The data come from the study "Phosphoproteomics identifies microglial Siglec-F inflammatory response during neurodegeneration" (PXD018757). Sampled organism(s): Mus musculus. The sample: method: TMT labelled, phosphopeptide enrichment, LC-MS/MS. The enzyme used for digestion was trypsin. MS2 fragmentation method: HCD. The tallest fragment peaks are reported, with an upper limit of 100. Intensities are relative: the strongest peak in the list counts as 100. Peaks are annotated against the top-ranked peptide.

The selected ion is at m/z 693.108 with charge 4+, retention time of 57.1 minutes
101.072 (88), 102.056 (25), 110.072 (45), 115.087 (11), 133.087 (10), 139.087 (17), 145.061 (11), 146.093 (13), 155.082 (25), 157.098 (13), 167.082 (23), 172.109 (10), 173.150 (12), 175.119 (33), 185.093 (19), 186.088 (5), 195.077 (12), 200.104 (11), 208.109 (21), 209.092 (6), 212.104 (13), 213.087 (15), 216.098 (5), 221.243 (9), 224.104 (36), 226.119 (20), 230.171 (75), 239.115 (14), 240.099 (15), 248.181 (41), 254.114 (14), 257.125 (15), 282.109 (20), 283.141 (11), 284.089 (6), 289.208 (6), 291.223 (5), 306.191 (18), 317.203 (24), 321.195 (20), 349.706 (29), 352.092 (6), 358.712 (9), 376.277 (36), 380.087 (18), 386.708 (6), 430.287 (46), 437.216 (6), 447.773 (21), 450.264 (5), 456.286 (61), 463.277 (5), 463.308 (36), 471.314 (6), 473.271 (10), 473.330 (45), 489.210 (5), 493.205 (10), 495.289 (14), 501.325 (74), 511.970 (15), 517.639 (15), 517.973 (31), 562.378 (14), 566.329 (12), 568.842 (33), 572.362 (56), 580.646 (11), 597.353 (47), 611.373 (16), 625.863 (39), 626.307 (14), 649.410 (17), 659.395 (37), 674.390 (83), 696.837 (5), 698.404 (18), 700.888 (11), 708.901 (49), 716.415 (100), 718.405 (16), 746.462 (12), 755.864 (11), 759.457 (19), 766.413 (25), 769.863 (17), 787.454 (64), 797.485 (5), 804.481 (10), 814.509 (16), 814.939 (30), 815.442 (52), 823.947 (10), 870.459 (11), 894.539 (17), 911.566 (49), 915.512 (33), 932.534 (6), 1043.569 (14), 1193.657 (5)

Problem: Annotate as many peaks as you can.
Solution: 175.119 = y1, 814.509 = y5, 911.566 = y6, 456.286 = y6++, 568.842 = y8++, 597.353 = y9++, 625.863 = y10++, 674.390 = y11++, 317.203 = b1, 430.287 = b2, 501.325 = b3, 572.362 = b4, 659.395 = b5, 716.415 = b6, 787.454 = b7, 915.512 = b8, 1043.569 = b9, 797.485 = y5-NH3, 894.539 = y6-NH3, 447.773 = y6-NH3++, 708.901 = y12-H3PO4++, 766.413 = y13-H3PO4++, 814.939 = y14-H3PO4++, 698.404 = b6-H2O, 289.208 = a1, 473.330 = a3, 759.457 = a7, 145.061 = internal SG, 155.082 = internal PG, 172.109 = internal AQ-CO, 185.093 = internal PD-CO, 186.088 = internal GQ, 200.104 = internal AQ, 212.104 = internal PGG, 213.087 = internal PD, 216.098 = internal ASG, 226.119 = internal QP, 257.125 = internal QQ, 283.141 = internal GPQ, 380.087 = internal PDS[Phospho], 437.216 = internal PGGPQ, 101.072 = Imm-Q, 230.171 = cleaved tag, 815.442 = y14-H3PO4++ 13C

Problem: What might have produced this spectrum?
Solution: [TMT6plex]-SLAASGAQQPDS[Phospho]PGGPQPPGQK[TMT6plex]R
Posterior probability: 99%

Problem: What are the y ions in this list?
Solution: y1, y5, y6, y8, y9, y10 and y11.

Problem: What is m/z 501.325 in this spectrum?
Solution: Peak at m/z 501.325, assigned b3: the first 3 residues (SLA), charge 1+.

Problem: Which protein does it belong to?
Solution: Intracellular hyaluronan-binding protein 4 (Habp4, Q9JKS5), residues 97 to 119.

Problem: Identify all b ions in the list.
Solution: b1, b2, b3, b4, b5, b6, b7, b8 and b9.